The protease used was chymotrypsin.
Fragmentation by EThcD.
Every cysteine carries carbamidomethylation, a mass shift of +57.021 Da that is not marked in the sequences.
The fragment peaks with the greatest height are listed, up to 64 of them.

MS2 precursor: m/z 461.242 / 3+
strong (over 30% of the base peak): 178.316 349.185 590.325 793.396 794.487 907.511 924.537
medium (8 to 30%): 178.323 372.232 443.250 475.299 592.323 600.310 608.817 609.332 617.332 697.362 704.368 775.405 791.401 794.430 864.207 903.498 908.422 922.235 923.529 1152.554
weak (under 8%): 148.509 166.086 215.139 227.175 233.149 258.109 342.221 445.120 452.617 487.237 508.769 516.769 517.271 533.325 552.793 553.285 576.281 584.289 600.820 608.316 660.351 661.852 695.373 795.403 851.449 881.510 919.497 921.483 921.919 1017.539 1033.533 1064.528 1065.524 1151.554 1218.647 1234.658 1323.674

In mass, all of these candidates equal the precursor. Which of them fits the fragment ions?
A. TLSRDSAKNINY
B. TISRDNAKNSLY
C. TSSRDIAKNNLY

Pick B, TISRDNAKNSLY. The b, y, c and z ions that match come to 11 for A, 18 for B and 3 for C.

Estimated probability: 99%
Ion assignments:
695.373 y6+
584.289 y10++
608.316 z5+
793.396 z7+
908.422 z8+
1064.528 z9+
1151.554 z10+
576.281 z10++
215.139 b2+
600.820 b11++
475.299 c4+
590.325 c5+
704.368 c6+
775.405 c7+
903.498 c8+
1017.539 c9+
552.793 c10++
609.332 c11++
791.401 y7-H2O+
1065.524 z9+ isotope